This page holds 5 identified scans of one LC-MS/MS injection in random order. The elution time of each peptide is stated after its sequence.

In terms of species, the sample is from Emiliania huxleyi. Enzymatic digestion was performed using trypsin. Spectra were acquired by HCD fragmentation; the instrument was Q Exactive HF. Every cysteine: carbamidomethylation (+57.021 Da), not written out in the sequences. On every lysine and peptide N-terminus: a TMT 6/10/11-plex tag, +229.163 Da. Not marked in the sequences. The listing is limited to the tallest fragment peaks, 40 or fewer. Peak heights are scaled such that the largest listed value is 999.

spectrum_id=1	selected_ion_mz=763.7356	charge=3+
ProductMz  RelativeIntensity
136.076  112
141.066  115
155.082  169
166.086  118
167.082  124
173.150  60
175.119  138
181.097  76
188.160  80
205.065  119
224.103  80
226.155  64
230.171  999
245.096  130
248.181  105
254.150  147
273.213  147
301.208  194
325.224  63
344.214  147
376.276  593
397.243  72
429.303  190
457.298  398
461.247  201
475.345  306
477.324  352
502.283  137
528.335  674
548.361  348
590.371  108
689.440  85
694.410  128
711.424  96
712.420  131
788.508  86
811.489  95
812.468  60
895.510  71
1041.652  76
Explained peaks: y1 = 376.276 | y2 = 477.324 | y3 = 548.361 | y4 = 711.424 | y5 = 812.468 | b2 = 344.214 | b3 = 457.298 | b4 = 528.335 | b6 = 712.420 | b7 = 811.489 | y6-CH4SO = 895.510 | b6-H2O = 694.410 | a3 = 429.303 | M[+15.9949]G internal = 205.065 | imm. Y = 136.076 | tag ion = 230.171
ID: GGIAPSVM[+15.9949]GTDVM[+15.9949]TYATK
Match confidence: very strong
Alternatives: none
Elution time: 130.6 minutes

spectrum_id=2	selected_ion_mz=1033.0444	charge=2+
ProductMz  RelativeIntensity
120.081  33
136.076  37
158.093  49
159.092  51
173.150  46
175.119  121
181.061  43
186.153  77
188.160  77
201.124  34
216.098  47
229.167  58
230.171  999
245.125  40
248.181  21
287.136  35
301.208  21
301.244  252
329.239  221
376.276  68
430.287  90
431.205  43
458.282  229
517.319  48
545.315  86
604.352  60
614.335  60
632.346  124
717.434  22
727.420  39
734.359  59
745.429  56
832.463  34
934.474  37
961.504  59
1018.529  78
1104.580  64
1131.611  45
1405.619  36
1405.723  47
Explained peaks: y1 = 175.119 | y6 = 734.359 | y8 = 934.474 | y10 = 1104.580 | b1 = 329.239 | b2 = 458.282 | b3 = 545.315 | b4 = 632.346 | b5 = 745.429 | b6 = 832.463 | b7 = 961.504 | b8 = 1018.529 | b9 = 1131.611 | y1-NH3 = 158.093 | y2-NH3 = 245.125 | y3-NH3 = 431.205 | b4-H2O = 614.335 | b5-H2O = 727.420 | a1 = 301.244 | a2 = 430.287 | a3 = 517.319 | a4 = 604.352 | a5 = 717.434 | SL internal = 201.124 | SQ internal = 216.098 | SQA internal = 287.136 | imm. W = 159.092 | tag ion = 230.171
ID: VESSLSEGLSLSQAWSR
Match confidence: very strong
Alternatives: none
Elution time: 193.2 minutes

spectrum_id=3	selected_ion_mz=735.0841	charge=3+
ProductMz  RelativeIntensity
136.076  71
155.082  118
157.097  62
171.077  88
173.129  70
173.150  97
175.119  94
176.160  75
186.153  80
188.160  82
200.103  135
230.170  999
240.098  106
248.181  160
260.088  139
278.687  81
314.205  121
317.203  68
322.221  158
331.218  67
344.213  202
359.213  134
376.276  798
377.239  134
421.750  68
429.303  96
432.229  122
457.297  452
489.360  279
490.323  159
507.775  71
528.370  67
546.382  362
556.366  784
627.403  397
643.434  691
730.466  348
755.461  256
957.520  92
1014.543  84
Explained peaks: y1 = 376.276 | y2 = 489.360 | y3 = 546.382 | y4 = 643.434 | y4 2+ = 322.221 | y5 = 730.466 | b1 = 344.213 | b2 = 457.297 | b3 = 556.366 | b4 = 627.403 | b5 = 755.461 | b7 = 957.520 | b8 = 1014.543 | a2 = 429.303 | a3 = 528.370 | PG internal = 155.082 | AQ internal = 200.103 | SDG internal = 260.088 | tag ion = 230.170
ID: NLVAQSDGATSSISPGLK
Match confidence: very strong
Alternatives: none
Elution time: 140.7 minutes

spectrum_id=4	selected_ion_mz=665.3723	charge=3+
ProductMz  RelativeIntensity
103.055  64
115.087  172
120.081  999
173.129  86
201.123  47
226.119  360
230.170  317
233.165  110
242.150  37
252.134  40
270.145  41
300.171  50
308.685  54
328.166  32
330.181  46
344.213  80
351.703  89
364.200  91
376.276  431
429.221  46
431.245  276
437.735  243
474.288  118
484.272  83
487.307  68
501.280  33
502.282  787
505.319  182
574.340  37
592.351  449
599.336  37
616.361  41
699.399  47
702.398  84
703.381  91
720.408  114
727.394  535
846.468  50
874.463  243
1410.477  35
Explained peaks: y1 = 376.276 | y2 = 505.319 | y3 = 592.351 | y4 = 720.408 | b1 = 344.213 | b2 = 431.245 | b3 = 502.282 | b4 = 599.336 | b5 = 727.394 | b6 = 874.463 | y2-H2O = 487.307 | y3-H2O = 574.340 | y4-H2O = 702.398 | y4-NH3 = 703.381 | y4-H2O 2+ = 351.703 | b3-H2O = 484.272 | a3 = 474.288 | a5 = 699.399 | a6 = 846.468 | IS-CO internal = 173.129 | IS internal = 201.123 | PQ internal = 226.119 | IQ internal = 242.150 | imm. F = 120.081 | tag ion = 230.170
ID: NSAPQFISSIQSEK
Match confidence: very strong
Alternatives: none
Elution time: 148.0 minutes

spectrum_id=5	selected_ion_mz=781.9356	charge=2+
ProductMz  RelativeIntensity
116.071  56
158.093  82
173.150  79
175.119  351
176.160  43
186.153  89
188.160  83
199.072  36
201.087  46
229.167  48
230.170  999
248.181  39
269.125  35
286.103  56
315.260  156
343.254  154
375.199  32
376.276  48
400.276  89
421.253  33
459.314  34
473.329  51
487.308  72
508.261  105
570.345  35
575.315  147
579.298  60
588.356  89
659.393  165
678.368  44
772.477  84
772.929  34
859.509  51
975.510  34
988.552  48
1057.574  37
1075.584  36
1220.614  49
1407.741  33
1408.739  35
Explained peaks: y1 = 175.119 | y3 = 375.199 | y5 = 575.315 | y9 = 975.510 | y12 = 1220.614 | b1 = 343.254 | b2 = 400.276 | b3 = 487.308 | b4 = 588.356 | b5 = 659.393 | b6 = 772.477 | b7 = 859.509 | b8 = 988.552 | b9 = 1075.584 | y1-NH3 = 158.093 | b4-H2O = 570.345 | b9-H2O = 1057.574 | a1 = 315.260 | a3 = 459.314 | precursor-H2O 2+ = 772.929 | AE internal = 201.087 | tag ion = 230.170
ID: LGSTALSESLAER
Match confidence: very strong
Alternatives: none
Elution time: 128.6 minutes